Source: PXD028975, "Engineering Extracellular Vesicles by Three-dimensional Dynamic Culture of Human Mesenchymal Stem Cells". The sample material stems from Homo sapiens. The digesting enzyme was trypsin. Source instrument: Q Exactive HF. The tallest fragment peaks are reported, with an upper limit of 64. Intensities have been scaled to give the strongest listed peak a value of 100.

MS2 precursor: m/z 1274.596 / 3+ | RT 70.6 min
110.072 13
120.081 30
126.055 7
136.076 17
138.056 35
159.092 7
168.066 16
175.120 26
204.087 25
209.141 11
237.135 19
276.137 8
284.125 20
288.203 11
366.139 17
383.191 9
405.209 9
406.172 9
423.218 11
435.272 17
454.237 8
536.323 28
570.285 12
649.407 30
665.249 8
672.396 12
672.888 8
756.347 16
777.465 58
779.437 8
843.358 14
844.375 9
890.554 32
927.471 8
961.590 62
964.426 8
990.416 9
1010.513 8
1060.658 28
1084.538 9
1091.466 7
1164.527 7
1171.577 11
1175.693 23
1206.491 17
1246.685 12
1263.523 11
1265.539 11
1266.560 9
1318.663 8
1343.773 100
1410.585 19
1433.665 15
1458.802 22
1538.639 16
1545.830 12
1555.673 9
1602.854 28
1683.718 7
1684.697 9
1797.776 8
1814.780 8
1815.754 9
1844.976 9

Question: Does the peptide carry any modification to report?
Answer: The answer is yes: oxidation on M8.

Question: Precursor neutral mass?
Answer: M = (m/z − 1.00728) × 3 = 3820.766 Da.

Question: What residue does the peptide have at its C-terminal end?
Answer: Arginine, symbol R.

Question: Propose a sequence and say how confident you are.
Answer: HVWFGESM[+15.9949]TDGFQFEYGGQGSDPADVAIQLTFLR
Confidence: almost certain

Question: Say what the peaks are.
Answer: 110.072 [imm(H)] | 120.081 [imm(F)] | 136.076 [imm(Y)] | 159.092 [imm(W)] | 175.120 [y(1)] | 209.141 [a(2)] | 237.135 [b(2)] | 276.137 [int. FQ] | 284.125 [int. DPA] | 288.203 [y(2)] | 405.209 [b(3)-H2O] | 406.172 [int. YGGQ] | 423.218 [b(3)] | 435.272 [y(3)] | 536.323 [y(4)] | 570.285 [b(4)] | 649.407 [y(5)] | 672.396 [y(12) 2+] | 756.347 [b(6)] | 777.465 [y(6)] | 843.358 [b(14) 2+] | 890.554 [y(7)] | 961.590 [y(8)] | 990.416 [b(8)] | 1060.658 [y(9)] | 1091.466 [b(9)] | 1175.693 [y(10)] | 1206.491 [b(10)] | 1263.523 [b(11)] | 1343.773 [y(12)] | 1410.585 [b(12)] | 1458.802 [y(13)] | 1538.639 [b(13)] | 1545.830 [y(14)] | 1602.854 [y(15)] | 1814.780 [b(15)] | 1844.976 [y(18)]

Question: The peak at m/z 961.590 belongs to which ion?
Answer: Assignment for m/z 961.590: y(8), i.e. the last 8 residues (AIQLTFLR), charge 1+.

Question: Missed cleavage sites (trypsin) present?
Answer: No.